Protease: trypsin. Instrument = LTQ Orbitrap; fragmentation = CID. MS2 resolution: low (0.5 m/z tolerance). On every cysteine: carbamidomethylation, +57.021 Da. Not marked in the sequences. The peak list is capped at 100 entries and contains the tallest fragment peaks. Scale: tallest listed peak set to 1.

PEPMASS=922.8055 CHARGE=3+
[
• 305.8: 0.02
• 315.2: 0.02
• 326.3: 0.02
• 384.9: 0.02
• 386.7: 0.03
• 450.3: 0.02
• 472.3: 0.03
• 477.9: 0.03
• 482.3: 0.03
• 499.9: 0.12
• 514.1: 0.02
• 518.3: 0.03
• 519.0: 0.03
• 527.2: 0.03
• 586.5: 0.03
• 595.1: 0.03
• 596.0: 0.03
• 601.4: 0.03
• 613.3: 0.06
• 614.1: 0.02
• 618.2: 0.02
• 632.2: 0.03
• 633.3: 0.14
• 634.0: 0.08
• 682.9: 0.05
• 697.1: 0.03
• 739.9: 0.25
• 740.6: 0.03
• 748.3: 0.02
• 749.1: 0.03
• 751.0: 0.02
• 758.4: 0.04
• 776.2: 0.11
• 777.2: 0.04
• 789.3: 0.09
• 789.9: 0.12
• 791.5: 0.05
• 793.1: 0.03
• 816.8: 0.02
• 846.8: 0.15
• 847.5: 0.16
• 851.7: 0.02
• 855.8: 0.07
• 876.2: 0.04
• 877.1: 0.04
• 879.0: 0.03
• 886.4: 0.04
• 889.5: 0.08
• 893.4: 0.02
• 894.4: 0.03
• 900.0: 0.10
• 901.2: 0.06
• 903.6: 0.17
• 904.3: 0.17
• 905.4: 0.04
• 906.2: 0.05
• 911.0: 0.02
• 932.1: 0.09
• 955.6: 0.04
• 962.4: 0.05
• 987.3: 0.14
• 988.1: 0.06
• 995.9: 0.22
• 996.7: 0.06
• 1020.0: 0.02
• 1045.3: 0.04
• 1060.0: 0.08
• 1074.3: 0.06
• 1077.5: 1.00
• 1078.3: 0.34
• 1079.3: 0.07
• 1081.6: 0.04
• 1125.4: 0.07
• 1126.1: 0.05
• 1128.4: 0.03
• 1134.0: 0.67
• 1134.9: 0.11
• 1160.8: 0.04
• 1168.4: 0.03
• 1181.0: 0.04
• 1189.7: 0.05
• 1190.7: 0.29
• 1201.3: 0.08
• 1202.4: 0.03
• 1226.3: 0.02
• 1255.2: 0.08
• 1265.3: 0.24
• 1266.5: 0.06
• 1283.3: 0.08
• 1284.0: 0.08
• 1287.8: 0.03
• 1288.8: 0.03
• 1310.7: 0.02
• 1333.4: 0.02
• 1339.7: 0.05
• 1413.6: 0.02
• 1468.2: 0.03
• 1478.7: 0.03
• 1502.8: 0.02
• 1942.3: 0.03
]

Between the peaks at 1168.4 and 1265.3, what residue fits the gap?
The match is proline (P): gap 96.9, residue mass 97.1.

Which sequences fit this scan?
VTGEIIYQGIDVNVPEVDVFEM[Oxidation]RK - 99%

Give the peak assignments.
1077.5 (y_18 2+) | 1134.0 (y_19 2+) | 1190.7 (y_20 2+) | 739.9 (y_12 2+) | 1265.3 (y_10) | 995.9 (y_17 2+) | 903.6 (y_15 2+) | 846.8 (y_14 2+) | 987.3 (y_17-NH3 2+ or y_17-H2O 2+) | 633.3 (y_10 2+) | 789.9 (y_13 2+) | 499.9 (b_5) | 776.2 (b_7) | 932.1 (y_16 2+) | 1283.3 (y_22 2+) | 1255.2 (y_21 2+) | 1074.3 (b_10) | 1266.5 (y_10 isotope) | 613.3 (b_6) | 886.4 (b_8-H2O) | 777.2 (b_7 isotope) | 1168.4 (y_9) | 614.1 (b_6 isotope)

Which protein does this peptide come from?
Phosphate ABC transporter ATP-binding protein (PhoT family) (C8U37_106145, A0A2T5IMF4), residues 79 to 102.